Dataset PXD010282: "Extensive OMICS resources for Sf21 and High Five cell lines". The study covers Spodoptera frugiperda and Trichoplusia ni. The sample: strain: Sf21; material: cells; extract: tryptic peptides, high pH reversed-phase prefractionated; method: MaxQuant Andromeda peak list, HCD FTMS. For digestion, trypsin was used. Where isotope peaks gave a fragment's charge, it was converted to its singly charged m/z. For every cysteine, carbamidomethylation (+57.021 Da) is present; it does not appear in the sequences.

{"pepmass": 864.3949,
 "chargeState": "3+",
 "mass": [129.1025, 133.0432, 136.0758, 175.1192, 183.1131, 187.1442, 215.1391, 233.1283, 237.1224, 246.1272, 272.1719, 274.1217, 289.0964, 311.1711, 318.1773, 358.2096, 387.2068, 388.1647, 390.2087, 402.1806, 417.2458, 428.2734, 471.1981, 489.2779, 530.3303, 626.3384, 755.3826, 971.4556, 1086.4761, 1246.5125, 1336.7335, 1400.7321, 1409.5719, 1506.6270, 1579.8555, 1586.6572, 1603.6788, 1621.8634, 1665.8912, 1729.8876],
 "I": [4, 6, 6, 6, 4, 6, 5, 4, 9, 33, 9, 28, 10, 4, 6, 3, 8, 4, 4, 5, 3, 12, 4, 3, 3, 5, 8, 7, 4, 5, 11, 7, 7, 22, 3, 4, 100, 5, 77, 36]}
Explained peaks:
  1603.6788 y13
  246.1272 a2
  274.1217 b2
  1506.6270 y12
  289.0964 internal CQ
  755.3826 y6
  387.2068 b3
  971.4556 y8
  1409.5719 y11
  136.0758 Y immonium
  187.1442 internal TL-CO
  175.1192 y1
  133.0432 a1
  626.3384 y5
  215.1391 internal TL
  1246.5125 y10
  402.1806 internal LCQ
  390.2087 y3
  388.1647 internal CQV
  1086.4761 y9
  1586.6572 y13-NH3
  489.2779 y4
Proposed peptide: CILCQVTLPPYCDTDEHVQSR
P(correct): 0.99
Other possibilities: none
Mods: only the fixed ones | Molecular formula: C108H171N31O37S3 | Mass error: +0.6 ppm | Cleavages seen: 13 of 20 | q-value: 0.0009 | Observed mass: 2590.163 Da | Order not fixed by the main ion series: C1-I2, C4-L8, T14-D15, Q19-S20